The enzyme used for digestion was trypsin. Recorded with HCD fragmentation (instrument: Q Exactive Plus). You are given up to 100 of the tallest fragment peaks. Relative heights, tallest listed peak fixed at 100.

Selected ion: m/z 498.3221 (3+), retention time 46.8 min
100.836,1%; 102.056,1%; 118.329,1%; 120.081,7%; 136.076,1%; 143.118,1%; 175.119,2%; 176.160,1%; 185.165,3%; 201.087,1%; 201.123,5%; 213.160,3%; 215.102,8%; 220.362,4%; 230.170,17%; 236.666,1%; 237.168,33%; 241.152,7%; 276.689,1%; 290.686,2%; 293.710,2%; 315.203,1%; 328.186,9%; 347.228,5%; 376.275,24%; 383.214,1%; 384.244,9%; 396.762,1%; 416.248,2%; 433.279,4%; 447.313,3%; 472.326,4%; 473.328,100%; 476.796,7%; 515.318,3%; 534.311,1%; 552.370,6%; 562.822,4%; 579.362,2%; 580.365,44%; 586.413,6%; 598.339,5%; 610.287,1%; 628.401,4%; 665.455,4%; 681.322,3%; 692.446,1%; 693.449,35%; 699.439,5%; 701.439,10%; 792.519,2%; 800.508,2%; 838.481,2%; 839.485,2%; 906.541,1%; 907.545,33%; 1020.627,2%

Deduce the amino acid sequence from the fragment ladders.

Converting the precursor at m/z 498.3221 (3+) to neutral mass gives 1491.944 Da.

We read the y series from the C-terminus, starting from water plus a proton (19.018):
y1 376.275: +357.257 = K(+229.16)
y2 473.328: +97.053 = P
y3 586.413: +113.085 = L/I
y4 701.439: +115.026 = D
y5 800.508: +99.069 = V
The whole peptide (MH+) lies 692.44 above the last y ion, matching a gap that this step does not resolve

b ions in order from the N-terminus, measured from a proton (1.007):
b2 384.244: +383.237 = a gap that could be G + P, after taking off the terminal +229.16
b4 580.365: +196.121 = a gap that could be P + V
b5 693.449: +113.084 = L/I
b6 792.519: +99.070 = V
b7 907.545: +115.026 = D
b8 1020.627: +113.082 = L/I
Beyond the last b ion, up to the whole peptide (MH+, less water): 454.31 = a gap that could be K(+229.16) + P

Combined: {383.237}{196.121}LVDLPK[+229.1629]. These steps give only the mass of each gap. Leu and Ile weigh the same, so both are written L.

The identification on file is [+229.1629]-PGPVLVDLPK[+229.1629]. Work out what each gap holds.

[+229.1629]-PG weighs 383.237, for the gap of 383.237.
PV weighs 196.121, for the gap of 196.121.
The peptide's calculated mass is 1491.943 Da.

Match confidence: firm, 99%
Assigned peaks:
m/z 185.165: internal VL-CO
m/z 213.160: internal VL
m/z 215.102: internal VD
m/z 230.170: tag ion
m/z 237.168: y2++
m/z 293.710: y3++
m/z 328.186: internal LVD
m/z 376.275: y1
m/z 384.244: b2
m/z 473.328: y2
m/z 552.370: a4
m/z 580.365: b4
m/z 586.413: y3
m/z 665.455: a5
m/z 693.449: b5
m/z 701.439: y4
m/z 792.519: b6
m/z 800.508: y5
m/z 907.545: b7
m/z 1020.627: b8